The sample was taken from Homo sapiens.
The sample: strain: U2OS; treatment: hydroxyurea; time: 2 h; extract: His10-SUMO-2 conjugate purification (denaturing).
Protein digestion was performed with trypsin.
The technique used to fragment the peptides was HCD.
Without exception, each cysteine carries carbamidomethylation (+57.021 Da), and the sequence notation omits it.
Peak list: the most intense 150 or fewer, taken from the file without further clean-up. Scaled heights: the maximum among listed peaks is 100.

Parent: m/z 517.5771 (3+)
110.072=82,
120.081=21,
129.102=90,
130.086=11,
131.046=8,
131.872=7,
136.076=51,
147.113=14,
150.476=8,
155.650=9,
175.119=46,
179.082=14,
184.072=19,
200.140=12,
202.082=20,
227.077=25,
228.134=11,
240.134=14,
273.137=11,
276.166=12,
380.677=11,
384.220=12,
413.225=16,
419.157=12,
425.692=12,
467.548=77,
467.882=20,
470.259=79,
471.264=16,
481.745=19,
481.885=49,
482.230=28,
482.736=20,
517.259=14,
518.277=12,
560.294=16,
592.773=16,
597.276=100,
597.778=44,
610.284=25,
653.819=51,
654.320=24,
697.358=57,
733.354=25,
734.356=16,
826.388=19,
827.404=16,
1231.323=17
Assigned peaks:
mz,ion
175.119,y(1) +R
276.166,y(2) +T
413.225,y(3) +H
560.294,y(4) +F
697.358,y(5) +H
826.388,y(6) +E
482.230,y(7)^2+ +H
597.276,y(9)^2+ +TE
653.819,y(10)^2+ +L
131.046,b(1) +[+43.0058]-S
227.077,b(2)-H2O
200.140,internal-NL-CO
228.134,internal-NL
110.072,imm(H)
120.081,imm(F)
482.736,y(7)^2+ M+1
597.778,y(9)^2+ M+1
654.320,y(10)^2+ M+1
Best candidate: [+43.0058]-SNLTEHEHFHTR (99%)
Calculated monoisotopic mass: 1549.7022 Da | Precursor mass error: +4.7 ppm | Backbone bonds with an ion: 10 of 11 | Taxon: Homo sapiens | Order not shown by the fragments: T4-E5